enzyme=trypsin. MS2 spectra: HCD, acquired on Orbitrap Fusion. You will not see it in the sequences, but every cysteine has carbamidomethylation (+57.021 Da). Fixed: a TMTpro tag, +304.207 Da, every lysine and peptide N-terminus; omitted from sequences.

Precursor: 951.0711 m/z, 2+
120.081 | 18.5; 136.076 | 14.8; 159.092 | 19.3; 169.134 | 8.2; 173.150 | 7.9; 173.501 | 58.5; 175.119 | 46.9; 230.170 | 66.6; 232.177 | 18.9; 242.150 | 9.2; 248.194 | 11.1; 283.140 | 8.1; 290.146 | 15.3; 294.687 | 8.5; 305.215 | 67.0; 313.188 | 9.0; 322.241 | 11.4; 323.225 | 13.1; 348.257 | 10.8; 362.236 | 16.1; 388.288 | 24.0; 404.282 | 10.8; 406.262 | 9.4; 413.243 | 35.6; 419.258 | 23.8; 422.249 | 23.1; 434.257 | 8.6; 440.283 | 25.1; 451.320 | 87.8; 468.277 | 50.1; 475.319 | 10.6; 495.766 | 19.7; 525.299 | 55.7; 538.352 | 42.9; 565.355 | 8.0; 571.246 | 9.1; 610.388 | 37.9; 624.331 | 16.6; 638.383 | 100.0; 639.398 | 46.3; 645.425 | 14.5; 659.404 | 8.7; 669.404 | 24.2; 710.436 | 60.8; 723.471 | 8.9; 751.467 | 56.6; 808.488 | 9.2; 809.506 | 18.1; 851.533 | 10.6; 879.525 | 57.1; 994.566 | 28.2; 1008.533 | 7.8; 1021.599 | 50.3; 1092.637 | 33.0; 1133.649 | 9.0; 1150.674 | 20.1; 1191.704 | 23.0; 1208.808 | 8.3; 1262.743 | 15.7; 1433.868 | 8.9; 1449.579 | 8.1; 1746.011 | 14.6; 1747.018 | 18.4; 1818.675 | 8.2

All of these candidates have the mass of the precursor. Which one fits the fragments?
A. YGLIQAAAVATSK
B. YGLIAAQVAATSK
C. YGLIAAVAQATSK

Answer A: YGLIQAAAVATSK. Match counts for b and y ions: 16 for A, 13 for B and 12 for C.

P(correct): 99%
Fragment annotation:
ion	m/z
b3	638.383
y1	451.320
intact tag	305.215
y4	710.436
b5	879.525
b4	751.467
b2	525.299
b7	1021.599
b1	468.277
y3	639.398
y2	538.352
a3	610.388
b8	1092.637
a1	440.283
b9	1191.704
y9	1150.674
y5	809.506
b10	1262.743
Imm-Y	136.076
a5	851.533
internal IQ	242.150
internal IQA	313.188
y9-NH3	1133.649
y12	1433.868
a4	723.471